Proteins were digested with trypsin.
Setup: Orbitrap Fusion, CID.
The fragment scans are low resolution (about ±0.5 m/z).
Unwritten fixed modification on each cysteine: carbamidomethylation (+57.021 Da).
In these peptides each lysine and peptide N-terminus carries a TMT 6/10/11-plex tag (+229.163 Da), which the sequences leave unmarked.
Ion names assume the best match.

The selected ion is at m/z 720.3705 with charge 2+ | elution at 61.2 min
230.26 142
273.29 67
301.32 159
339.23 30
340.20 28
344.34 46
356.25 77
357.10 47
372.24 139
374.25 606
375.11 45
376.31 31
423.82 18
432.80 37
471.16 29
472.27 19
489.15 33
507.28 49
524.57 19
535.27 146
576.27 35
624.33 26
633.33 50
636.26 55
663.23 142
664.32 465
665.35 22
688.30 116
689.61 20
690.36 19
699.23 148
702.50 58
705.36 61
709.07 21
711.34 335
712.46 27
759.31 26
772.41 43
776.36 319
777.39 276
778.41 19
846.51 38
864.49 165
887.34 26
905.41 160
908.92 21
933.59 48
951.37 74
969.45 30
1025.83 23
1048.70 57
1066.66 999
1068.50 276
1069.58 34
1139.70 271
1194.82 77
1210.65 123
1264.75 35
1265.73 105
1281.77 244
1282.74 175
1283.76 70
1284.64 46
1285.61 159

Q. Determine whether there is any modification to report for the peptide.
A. Negative.

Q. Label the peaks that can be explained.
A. y3 +QAR at 374.25, y4 +D at 489.15, y5 +S at 576.27, y6 +S at 663.23, y7 +L at 776.36, y8 +E at 905.41, y9 +Y at 1068.50, y10 +A at 1139.70, b1 +A at 301.32, b2 +A at 372.24, b3 +Y at 535.27, b4 +E at 664.32, b6 +LS at 864.49, b7 +S at 951.37, b8 +D at 1066.66, b10 +QA at 1265.73, y3-H2O at 356.25, y4-H2O at 471.16, y8-H2O at 887.34, b6-H2O at 846.51, b7-H2O at 933.59, a1 at 273.29, a2 at 344.34, a3 at 507.28, a4 at 636.26, prec-H2O 2+ at 711.34, y3 isotope at 375.11, b4 isotope at 665.35, y9 isotope at 1069.58

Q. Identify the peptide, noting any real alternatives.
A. AAYELSSDQAR
Certainty: secure

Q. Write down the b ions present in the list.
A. b1, b2, b3, b4, b6, b7, b8 and b10.

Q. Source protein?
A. Plant auxin-responsive GH3 (PAPYR_1798, A0ABQ8UVT7), residues 206 to 216.

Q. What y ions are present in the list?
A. y3, y4, y5, y6, y7, y8, y9 and y10.